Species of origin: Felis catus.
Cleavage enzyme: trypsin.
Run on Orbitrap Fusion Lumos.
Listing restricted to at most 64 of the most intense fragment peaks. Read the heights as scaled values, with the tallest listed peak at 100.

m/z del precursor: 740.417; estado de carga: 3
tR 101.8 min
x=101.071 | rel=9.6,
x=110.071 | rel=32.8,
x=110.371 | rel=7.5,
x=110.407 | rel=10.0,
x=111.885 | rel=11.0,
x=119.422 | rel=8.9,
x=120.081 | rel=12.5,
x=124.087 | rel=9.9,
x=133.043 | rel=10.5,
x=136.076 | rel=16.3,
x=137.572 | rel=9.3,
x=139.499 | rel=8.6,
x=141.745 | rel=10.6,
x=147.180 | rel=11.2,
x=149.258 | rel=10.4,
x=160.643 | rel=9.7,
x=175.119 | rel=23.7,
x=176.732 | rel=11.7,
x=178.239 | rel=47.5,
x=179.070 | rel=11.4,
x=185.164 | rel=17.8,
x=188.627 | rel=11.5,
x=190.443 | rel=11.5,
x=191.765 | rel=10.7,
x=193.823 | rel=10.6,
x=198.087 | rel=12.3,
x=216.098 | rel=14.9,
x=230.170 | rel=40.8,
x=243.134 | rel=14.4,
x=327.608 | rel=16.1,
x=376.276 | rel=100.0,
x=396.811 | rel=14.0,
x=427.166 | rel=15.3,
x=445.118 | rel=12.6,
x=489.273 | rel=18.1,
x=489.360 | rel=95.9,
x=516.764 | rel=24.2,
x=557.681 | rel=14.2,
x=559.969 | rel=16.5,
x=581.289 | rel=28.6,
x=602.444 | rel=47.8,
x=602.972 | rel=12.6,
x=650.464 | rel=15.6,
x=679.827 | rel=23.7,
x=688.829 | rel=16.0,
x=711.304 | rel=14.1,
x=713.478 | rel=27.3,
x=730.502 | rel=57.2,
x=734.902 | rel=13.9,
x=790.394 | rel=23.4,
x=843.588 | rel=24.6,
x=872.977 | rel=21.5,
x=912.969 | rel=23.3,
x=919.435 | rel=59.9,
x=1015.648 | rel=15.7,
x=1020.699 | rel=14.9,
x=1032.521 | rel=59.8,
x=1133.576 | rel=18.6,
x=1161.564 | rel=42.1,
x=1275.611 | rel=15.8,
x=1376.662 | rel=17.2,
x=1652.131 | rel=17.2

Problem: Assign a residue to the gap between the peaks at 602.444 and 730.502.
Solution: The peaks are 128.058 apart, matching glutamine (Q) with residue mass 128.059.

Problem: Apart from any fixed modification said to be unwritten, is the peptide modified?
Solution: Yes. Modification(s): a TMT 6/10/11-plex tag on K20.

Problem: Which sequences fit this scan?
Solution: RPPGGPGGGGELENTLQLIK[+229.1629] (very strong, 99%)

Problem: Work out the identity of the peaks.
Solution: {"y(1)+": 376.28, "y(2)+": 489.36, "b(11)+": 919.44, "b(12)+": 1032.52, "y(4)+": 730.50, "y(3)+": 602.44, "b(13)+": 1161.56, "tag ion": 230.17, "b(13)++": 581.29, "y(4)-NH3+": 713.48, "y(5)+": 843.59, "b(12)++": 516.76, "b(15)-H2O++": 679.83, "b(10)+": 790.39, "a(13)+": 1133.58, "b(15)+": 1376.66, "b(15)++": 688.83, "b(14)+": 1275.61, "int NT": 216.10, "int EL": 243.13, "int NT-H2O": 198.09, "Q immonium": 101.07}

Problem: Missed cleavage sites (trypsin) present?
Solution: Zero missed sites.

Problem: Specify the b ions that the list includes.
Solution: b10, b11, b12, b13, b14 and b15.